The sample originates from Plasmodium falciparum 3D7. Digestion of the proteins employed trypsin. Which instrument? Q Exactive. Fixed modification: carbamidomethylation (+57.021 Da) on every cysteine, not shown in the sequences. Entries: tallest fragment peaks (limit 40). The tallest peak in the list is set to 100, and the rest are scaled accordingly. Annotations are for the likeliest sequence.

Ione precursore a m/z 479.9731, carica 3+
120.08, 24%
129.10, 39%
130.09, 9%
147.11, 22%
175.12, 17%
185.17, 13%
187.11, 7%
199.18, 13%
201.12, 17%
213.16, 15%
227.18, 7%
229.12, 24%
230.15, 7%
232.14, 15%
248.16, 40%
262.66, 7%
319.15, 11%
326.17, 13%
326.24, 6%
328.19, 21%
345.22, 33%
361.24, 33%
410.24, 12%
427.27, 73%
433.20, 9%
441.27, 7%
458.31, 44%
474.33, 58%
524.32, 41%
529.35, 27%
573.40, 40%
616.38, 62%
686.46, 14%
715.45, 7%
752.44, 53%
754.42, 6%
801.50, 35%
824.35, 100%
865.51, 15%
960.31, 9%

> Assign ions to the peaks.
b(4)	427.27
y(4)	474.33
b(7)	752.44
b(5)	524.32
y(5)	573.40
y(2)	248.16
y(1)-H2O	129.10
y(7)	801.50
y(3)	361.24
internal ID	229.12
y(1)	147.11
internal DLV	328.19
internal ID-CO	201.12
b(8)	865.51
internal LV	213.16
internal LV-CO	185.17
internal LL-CO	199.18
internal PID	326.17
b(4)-NH3	410.24
y(1)-NH3	130.09
internal LL	227.18
y(2)-H2O	230.15
b(5)^2+	262.66
internal IDLV	441.27
internal LVL	326.24

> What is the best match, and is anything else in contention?
1) KINAPIDLVLLTK | 99%

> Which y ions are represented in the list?
y1, y2, y3, y4, y5 and y7.

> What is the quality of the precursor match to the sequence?
Calculation gives m/z 479.9728, hence an error of +0.6 ppm.